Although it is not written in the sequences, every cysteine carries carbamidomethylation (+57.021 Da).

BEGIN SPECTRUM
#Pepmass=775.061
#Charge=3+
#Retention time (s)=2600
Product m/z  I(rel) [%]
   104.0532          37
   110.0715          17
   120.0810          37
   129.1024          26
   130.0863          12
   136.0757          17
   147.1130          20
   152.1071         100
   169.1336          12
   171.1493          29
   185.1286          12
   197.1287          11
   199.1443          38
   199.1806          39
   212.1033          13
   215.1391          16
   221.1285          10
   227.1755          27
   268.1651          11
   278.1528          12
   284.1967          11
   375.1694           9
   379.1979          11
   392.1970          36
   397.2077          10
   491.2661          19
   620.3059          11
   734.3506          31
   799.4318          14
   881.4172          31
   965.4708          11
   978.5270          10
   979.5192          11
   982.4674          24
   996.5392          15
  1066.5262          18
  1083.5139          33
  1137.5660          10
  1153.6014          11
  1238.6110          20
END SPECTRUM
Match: LLEAK(cr)NSTAMLTTFNEVNMK, 0.90
Chemical formula: C101H167N25O33S2
Theoretical neutral mass: 2322.1600 Da
Explained intensity: 59%
Neutral mass: 2322.161 Da
Order taken from the database: E3-A9, M10-L11
Matched peaks: 104.0532 = imm. M; 120.0810 = imm. F; 129.1024 = y1-H2O; 130.0863 = y1-NH3; 147.1130 = y1; 197.1287 = int LT-H2O; 199.1806 = a2; 215.1391 = int LT; 227.1755 = b2; 268.1651 = int AK(cr); 278.1528 = y2; 375.1694 = y3-NH3; 379.1979 = int EAK(cr)-H2O; 392.1970 = y3; 397.2077 = int EAK(cr); 491.2661 = y4; 620.3059 = y5; 734.3506 = y6; 881.4172 = y7; 978.5270 = b9-H2O; 979.5192 = b9-NH3; 982.4674 = y8; 996.5392 = b9; 1083.5139 = y9

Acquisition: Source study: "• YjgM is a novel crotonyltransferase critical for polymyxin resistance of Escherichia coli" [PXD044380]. Derived from Escherichia coli. The sample: material: whole-cell protein; genotype: wild type; extract: crotonyl-lysine peptide enrichment. For digestion, trypsin was used. Acquisition: HCD on Q Exactive.